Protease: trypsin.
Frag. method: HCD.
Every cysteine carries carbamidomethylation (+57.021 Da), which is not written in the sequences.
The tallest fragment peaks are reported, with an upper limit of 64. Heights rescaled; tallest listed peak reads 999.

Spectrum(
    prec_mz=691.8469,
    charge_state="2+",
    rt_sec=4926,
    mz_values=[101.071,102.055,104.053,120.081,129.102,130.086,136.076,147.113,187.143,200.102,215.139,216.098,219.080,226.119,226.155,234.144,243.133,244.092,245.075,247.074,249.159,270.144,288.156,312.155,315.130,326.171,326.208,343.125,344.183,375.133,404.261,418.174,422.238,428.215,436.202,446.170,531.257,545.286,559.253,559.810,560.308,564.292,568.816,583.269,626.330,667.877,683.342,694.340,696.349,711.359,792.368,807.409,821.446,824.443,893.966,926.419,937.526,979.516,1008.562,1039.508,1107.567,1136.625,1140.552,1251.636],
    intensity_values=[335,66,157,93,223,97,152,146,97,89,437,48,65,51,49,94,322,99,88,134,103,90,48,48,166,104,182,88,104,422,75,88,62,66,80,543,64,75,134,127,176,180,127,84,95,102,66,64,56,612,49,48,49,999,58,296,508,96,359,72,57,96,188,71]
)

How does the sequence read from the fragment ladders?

Taking the precursor at m/z 691.8469 with its charge of 2+, we get a neutral mass of 1381.679 Da.

From a start of water plus a proton (19.018), the y ions read from the C-terminal end:
y1 147.113: +128.095 = K
y3 404.261: +257.148 = maybe E + K, or R + T; order not shown
y4 564.292: +160.031 = C(+57.02)
y5 711.359: +147.067 = F
y6 824.443: +113.084 = L/I
y7 937.526: +113.083 = L/I
y8 1008.562: +71.036 = A
y9 1136.625: +128.063 = Q
Last y ion to MH+: 246.06 = maybe D + M; order not shown

b ladder (N-terminus first), start = proton (1.007):
b2 247.074: +246.067 = maybe D + M; order not shown
b3 375.133: +128.059 = Q
b4 446.170: +71.037 = A
b5 559.253: +113.083 = L/I

Result: {246.067}QALLFC{257.148}K, incomplete where a mass is shown. I and L are not distinguished.

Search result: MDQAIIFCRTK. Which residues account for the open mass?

246.067 Da is MD, whose residues add up to 246.067.
257.148 Da is RT, whose residues add up to 257.149.
The peptide's calculated mass is 1381.685 Da.

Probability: 0.99
Peaks accounted for: 101.071 [Q immonium]; 104.053 [M immonium]; 120.081 [F immonium]; 129.102 [y1-H2O]; 130.086 [y1-NH3]; 147.113 [y1]; 200.102 [internal QA]; 216.098 [internal DQ-CO]; 219.080 [a2]; 244.092 [internal DQ]; 247.074 [b2]; 315.130 [internal DQA]; 375.133 [b3]; 404.261 [y3]; 418.174 [a4]; 428.215 [internal DQAI]; 446.170 [b4]; 531.257 [a5]; 559.253 [b5]; 559.810 [y9-H2O++]; 560.308 [y9-H2O++ iso1]; 564.292 [y4]; 568.816 [y9++]; 626.330 [y10++]; 711.359 [y5]; 807.409 [y6-NH3]; 824.443 [y6]; 937.526 [y7]; 1008.562 [y8]; 1136.625 [y9]